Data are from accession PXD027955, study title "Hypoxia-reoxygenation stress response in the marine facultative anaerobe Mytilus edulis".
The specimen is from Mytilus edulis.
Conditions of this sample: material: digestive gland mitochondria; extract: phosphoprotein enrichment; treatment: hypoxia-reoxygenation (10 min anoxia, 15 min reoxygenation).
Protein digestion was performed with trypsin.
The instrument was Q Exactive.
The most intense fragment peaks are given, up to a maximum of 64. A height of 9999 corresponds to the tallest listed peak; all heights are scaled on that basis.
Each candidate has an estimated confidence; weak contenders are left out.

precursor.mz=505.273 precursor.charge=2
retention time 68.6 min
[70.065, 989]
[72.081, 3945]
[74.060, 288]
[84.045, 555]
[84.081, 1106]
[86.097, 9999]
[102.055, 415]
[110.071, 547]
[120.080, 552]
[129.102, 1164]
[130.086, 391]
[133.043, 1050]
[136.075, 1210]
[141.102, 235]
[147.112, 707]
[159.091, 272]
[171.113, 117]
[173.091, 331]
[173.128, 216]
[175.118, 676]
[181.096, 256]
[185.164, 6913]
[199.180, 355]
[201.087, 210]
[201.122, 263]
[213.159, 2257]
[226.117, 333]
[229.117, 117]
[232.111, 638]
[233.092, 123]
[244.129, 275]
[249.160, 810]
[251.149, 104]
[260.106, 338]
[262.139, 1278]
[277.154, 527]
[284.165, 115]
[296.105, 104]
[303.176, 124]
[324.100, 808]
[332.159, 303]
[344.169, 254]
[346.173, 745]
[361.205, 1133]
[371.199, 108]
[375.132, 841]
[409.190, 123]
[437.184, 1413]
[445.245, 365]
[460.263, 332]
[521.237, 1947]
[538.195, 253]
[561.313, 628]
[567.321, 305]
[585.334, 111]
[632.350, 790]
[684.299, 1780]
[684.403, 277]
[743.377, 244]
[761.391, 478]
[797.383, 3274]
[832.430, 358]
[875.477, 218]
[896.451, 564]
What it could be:
1) LVLYC(+57.02)VDK | 99%
Mods: carbamidomethylation on C5; Backbone bonds with an ion: 7 of 7; Protein: PAT complex subunit CCDC47 (MEDL_14961, A0A8S3QXI2); Measured neutral mass: 1008.531 Da
Peaks accounted for: y1 (147.112), y2 (262.139), y3 (361.205), y4 (521.237), y5 (684.299), y6 (797.383), y7 (896.451), b2 (213.159), y1-H2O (129.102), y1-NH3 (130.086), y2-H2O (244.129), a2 (185.164), int(C(+57.02)V-CO) (232.111), int(LY-CO) (249.160), int(C(+57.02)V) (260.106), int(LY) (277.154), int(YC(+57.02)-CO) (296.105), int(YC(+57.02)) (324.100), int(C(+57.02)VD) (375.132), int(LYC(+57.02)) (437.184), int(YC(+57.02)VD) (538.195), imm V (72.081), imm K-NH3 (84.081), imm L/I (86.097), imm C(cam) (133.043), imm Y (136.075)